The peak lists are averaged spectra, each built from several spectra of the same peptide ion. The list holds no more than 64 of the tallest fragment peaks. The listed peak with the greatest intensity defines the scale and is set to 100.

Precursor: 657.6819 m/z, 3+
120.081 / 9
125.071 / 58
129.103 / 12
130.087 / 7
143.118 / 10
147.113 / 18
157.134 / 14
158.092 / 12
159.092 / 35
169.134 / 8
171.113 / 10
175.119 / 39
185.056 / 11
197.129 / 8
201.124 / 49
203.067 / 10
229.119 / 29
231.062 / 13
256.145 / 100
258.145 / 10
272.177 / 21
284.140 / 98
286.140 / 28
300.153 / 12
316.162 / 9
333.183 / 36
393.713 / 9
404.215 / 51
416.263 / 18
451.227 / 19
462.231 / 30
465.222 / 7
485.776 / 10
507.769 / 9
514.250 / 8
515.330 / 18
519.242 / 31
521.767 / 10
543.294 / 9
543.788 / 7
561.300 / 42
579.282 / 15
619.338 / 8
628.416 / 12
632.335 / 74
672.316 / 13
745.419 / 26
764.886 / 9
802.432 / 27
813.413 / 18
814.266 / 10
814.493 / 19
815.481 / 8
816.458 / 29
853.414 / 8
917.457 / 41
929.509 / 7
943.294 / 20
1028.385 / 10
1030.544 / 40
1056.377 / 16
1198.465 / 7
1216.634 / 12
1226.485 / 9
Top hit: DLAANPIPVLDGELVGALR + a potassium ion in place of a proton (+37.956 Da) (site open)
Reliability: 90%
Other possibilities: nothing close
Source protein: FMN-dependent NADH:quinone oxidoreductase (azoR, P41407)
Position in protein: 42-60
Organism: Escherichia coli
Peak assignments: {"y1-NH3": 158.092, "y1": 175.119, "a2": 201.124, "b2": 229.119, "b3": 300.153, "y4": 416.263, "y5": 515.330, "y18(3+)": 619.338, "y6": 628.416}

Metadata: Origin (species): Escherichia coli. Precursors were fragmented using HCD.